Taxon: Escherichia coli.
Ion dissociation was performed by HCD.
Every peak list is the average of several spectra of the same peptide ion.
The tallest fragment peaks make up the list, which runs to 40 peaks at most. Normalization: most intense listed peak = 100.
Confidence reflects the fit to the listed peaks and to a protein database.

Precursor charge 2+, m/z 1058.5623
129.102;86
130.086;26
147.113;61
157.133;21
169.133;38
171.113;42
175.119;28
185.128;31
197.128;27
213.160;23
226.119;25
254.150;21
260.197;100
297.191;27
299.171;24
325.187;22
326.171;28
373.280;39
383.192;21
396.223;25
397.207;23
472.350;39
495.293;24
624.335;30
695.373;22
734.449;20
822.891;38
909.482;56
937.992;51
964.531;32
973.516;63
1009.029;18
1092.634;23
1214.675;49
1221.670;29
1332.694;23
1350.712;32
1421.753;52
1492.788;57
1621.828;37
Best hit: VAAGPVEAAEEKTEFDVILK
Confidence in the match: 99%
Elemental formula: C95H154N22O32
Intensity explained: 89%
Bond coverage: 17 of 19
Protein: Large ribosomal subunit protein bL12 (rplL, P0A7K2)
Residues: 41-60
Interpreted peaks: y1 = 147.113 | y2 = 260.197 | y3 = 373.280 | y4 = 472.350 | y6 = 734.449 | y8 = 964.531 | y9 = 1092.634 | y10 = 1221.670 | y11 = 1350.712 | y12 = 1421.753 | y13 = 1492.788 | y14 = 1621.828 | y16++ = 909.482 | y17++ = 937.992 | y18++ = 973.516 | y19++ = 1009.029 | b2 = 171.113 | b4 = 299.171 | b5 = 396.223 | b6 = 495.293 | b7 = 624.335 | b8 = 695.373 | b16++ = 822.891 | y1-H2O = 129.102 | y1-NH3 = 130.086 | y11-H2O = 1332.694 | int(PV-CO) = 169.133 | int(PV) = 197.128 | int(VI) = 213.160 | int(AGP) = 226.119 | int(GPV) = 254.150 | int(AGPV) = 325.187 | int(PVE) = 326.171 | int(GPVE) = 383.192 | int(PVEA) = 397.207